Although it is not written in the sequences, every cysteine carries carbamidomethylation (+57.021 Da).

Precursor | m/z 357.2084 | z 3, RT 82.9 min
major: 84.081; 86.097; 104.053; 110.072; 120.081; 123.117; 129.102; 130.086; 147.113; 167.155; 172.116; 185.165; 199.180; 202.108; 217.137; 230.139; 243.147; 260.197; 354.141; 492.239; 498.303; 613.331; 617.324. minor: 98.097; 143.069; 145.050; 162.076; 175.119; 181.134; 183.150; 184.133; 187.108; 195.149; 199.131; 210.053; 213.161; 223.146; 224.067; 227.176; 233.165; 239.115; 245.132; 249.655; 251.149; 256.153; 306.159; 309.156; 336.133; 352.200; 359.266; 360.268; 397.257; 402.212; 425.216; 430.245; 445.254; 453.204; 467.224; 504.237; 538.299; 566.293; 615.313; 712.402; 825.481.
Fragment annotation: 147.113 -> y1 +K, 260.197 -> y2 +L, 397.257 -> y3 +H, 199.131 -> y3^2, 498.303 -> y4 +T, 249.655 -> y4^2, 613.331 -> y5 +D, 712.402 -> y6 +V, 825.481 -> y7 +L, 245.132 -> b2 +ML, 129.102 -> y1-18, 130.086 -> y1-17, 217.137 -> a2, 185.165 -> int(LV-28), 199.180 -> int(LL-28), 213.161 -> int(LV), 227.176 -> int(LL), 239.115 -> int(TH), 251.149 -> int(HL), 336.133 -> int(DTH-18), 352.200 -> int(THL), 354.141 -> int(DTH), 467.224 -> int(DTHL), 84.081 -> K-17 immonium, 86.097 -> L/I immonium, 104.053 -> M immonium, 110.072 -> H immonium
Matches:
1) MLLVDTHLK (confidence 99%)
Elemental formula: C48H84N12O13S
Monoisotopic mass: 1068.6002 Da
Mass error: +3.0 ppm
Share of listed intensity explained: 58%
Bonds covered: 7 of 8
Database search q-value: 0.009
Protein match: glutamate synthase (NADH) (CELE_W07E11.1, K8F7V7)
Position in protein: 416-424
Order not fixed by the main ion series: M1-L2

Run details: Organisms in this study: Caenorhabditis elegans and Homo sapiens. The enzyme used for digestion was trypsin. Mass spectrometer: Q Exactive HF. Fragmentation method: HCD.